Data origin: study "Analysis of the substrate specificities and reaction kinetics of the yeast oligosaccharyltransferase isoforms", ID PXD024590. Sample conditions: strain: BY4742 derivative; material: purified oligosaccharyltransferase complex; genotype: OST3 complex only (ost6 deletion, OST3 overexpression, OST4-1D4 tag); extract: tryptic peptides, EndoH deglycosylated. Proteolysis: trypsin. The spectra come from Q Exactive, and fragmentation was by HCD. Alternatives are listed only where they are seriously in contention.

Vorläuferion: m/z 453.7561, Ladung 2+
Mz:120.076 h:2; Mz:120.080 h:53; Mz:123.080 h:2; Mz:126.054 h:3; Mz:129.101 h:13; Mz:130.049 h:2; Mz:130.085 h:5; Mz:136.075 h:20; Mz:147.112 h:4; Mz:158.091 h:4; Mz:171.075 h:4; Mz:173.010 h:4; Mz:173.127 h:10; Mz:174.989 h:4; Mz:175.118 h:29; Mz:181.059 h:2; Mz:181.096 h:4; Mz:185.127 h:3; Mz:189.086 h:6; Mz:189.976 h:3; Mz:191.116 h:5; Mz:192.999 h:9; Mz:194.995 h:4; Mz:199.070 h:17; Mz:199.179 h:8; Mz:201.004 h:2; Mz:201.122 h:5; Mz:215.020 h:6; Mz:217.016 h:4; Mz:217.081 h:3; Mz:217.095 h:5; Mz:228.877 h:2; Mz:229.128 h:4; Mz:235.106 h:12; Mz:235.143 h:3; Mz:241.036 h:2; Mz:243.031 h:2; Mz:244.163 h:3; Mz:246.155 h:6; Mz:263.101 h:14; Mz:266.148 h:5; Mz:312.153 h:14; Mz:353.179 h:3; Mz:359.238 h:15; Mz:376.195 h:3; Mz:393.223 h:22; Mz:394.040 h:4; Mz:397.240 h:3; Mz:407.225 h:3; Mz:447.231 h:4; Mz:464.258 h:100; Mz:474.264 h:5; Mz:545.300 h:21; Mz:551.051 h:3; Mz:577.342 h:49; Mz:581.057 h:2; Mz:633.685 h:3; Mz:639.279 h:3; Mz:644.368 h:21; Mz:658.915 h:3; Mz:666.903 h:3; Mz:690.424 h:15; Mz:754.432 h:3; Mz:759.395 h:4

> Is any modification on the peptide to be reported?
The answer is no.

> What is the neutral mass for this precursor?
Take the m/z, subtract 1.00728, multiply what remains by 2, and you get 905.498 Da.

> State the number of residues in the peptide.
Residues: 8.

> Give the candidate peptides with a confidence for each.
ESLIAFAR
Certainty: 99%

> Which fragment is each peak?
y1 at 175.118, y2 at 246.155, y3 at 393.223, y4 at 464.258, y5 at 577.342, y6 at 690.424, b2 at 217.081, y1-NH3 at 158.091, y2-NH3 at 229.128, y3-NH3 at 376.195, y4-NH3 at 447.231, b2-H2O at 199.070, b3-H2O at 312.153, a2 at 189.086, int. SL-CO at 173.127, int. IA at 185.127, int. SL at 201.122, imm F at 120.080

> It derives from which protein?
ER-retained PMA1-suppressing protein 1 (EPS1, P40557), residues 131 to 138.